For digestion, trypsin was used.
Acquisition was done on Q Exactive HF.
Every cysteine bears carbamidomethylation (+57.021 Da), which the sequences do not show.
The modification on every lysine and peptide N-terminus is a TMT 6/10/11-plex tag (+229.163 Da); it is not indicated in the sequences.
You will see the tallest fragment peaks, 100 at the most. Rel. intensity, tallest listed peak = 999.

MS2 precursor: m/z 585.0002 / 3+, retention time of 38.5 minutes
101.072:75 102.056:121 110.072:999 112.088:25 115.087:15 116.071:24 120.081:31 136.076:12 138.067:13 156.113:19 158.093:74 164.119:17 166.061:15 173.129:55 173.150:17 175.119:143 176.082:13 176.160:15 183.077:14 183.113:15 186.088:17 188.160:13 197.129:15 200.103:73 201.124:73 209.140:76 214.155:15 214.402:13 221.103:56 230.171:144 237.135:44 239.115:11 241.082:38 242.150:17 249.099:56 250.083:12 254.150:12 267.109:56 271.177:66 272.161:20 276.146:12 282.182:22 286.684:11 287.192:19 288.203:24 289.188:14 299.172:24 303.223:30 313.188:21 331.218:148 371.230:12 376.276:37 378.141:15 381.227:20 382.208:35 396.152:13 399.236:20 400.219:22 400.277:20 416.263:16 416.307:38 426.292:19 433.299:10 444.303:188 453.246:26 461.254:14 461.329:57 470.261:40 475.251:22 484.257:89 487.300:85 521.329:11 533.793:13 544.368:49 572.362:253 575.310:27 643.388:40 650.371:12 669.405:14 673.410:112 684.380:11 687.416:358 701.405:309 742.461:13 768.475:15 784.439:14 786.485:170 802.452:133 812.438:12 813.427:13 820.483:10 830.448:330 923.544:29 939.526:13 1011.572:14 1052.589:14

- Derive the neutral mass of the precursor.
  Using (m/z − 1.00728) × 3, the mass is 1751.979 Da.

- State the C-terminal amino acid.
  Arginine, written R.

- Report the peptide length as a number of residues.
  A total of 13 residues.

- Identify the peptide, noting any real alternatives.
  {"TLQEEHVTVAQLR": "confident, 99%"}

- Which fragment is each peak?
  101.07 [immonium Q], 102.06 [immonium E], 110.07 [immonium H], 112.09 [immonium R-NH3], 158.09 [y1-NH3], 173.13 [int. VT-CO], 175.12 [y1], 183.11 [int. VT-H2O], 200.10 [int. AQ], 201.12 [int. VT], 209.14 [int. HV-CO], 214.16 [int. LQ-CO], 230.17 [tag ion], 237.14 [int. HV], 239.12 [int. EH-CO], 242.15 [int. LQ], 249.10 [int. EH-H2O], 254.15 [int. TVA-H2O], 267.11 [int. EH], 271.18 [y2-NH3], 272.16 [int. TVA], 288.20 [y2], 299.17 [int. VAQ], 303.22 [a1], 313.19 [int. AQL], 331.22 [b1], 371.23 [int. VTVA], 378.14 [int. EEH-H2O], 396.15 [int. EEH], 399.24 [y3-NH3], 400.22 [int. TVAQ], 416.26 [y3], 416.31 [a2], 426.29 [b2-H2O], 444.30 [b2], 475.25 [b6-H2O(2+)], 484.26 [b6(2+)], 487.30 [y4], 533.79 [b7(2+)], 544.37 [a3], 572.36 [b3], 575.31 [b8-H2O(2+)], 669.41 [y6-H2O], 673.41 [a4], 684.38 [b4-NH3], 687.42 [y6], 701.41 [b4], 768.48 [y7-H2O], 786.49 [y7], 802.45 [a5], 812.44 [b5-H2O], 813.43 [b5-NH3], 830.45 [b5], 923.54 [y8], 1052.59 [y9]

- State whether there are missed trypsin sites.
  None.

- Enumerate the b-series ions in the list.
  b1, b2, b3, b4, b5, b6 and b7.

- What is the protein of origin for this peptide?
  Plectin (Plec, Q9QXS1), residues 1740 to 1752.

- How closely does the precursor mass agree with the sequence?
  Error +3.1 ppm vs. calculated m/z 584.9984.